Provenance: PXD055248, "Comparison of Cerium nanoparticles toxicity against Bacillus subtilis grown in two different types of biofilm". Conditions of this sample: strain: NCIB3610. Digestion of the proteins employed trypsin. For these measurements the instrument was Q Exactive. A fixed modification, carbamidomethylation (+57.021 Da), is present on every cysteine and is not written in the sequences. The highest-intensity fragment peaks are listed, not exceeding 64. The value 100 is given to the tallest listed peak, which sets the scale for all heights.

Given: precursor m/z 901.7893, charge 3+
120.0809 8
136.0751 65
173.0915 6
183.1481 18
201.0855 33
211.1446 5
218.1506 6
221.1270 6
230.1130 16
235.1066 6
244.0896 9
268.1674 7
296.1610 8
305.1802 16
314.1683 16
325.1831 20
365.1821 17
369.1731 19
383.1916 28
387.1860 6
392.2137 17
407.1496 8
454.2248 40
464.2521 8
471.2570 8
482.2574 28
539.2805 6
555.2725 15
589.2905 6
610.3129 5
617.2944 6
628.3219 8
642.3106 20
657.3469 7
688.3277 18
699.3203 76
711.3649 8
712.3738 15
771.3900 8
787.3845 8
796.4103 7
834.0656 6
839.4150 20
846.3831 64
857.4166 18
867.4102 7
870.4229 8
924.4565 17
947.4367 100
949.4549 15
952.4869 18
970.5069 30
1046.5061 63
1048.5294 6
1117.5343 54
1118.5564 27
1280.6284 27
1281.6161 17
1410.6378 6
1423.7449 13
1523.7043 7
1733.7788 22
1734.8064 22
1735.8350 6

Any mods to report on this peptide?
None to report.

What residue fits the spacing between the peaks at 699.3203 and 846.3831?
The two peaks differ by 147.0628; this matches phenylalanine (F), residue mass 147.0684.

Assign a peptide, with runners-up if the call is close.
EAISVGATQLPLNEYAVTFGSYSSAK - 99%

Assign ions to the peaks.
F immonium (120.0809) | Y immonium (136.0751) | a2 (173.0915) | b2 (201.0855) | y2 (218.1506) | int TQ (230.1130) | int YA (235.1066) | int NE (244.0896) | b3-H2O (296.1610) | y3 (305.1802) | b3 (314.1683) | int PLN (325.1831) | b4-H2O (383.1916) | y4 (392.2137) | int NEY (407.1496) | int PLNE (454.2248) | b5-H2O (482.2574) | b6-H2O (539.2805) | y5 (555.2725) | b7-H2O (610.3129) | b7 (628.3219) | y6 (642.3106) | int PLNEYA (688.3277) | y7 (699.3203) | b8-H2O (711.3649) | b9-H2O (839.4150) | y8 (846.3831) | b9 (857.4166) | y16++ (867.4102) | y9 (947.4367) | b10-H2O (952.4869) | b10 (970.5069) | y10 (1046.5061) | y11 (1117.5343) | y12 (1280.6284) | b14 (1423.7449) | y14 (1523.7043)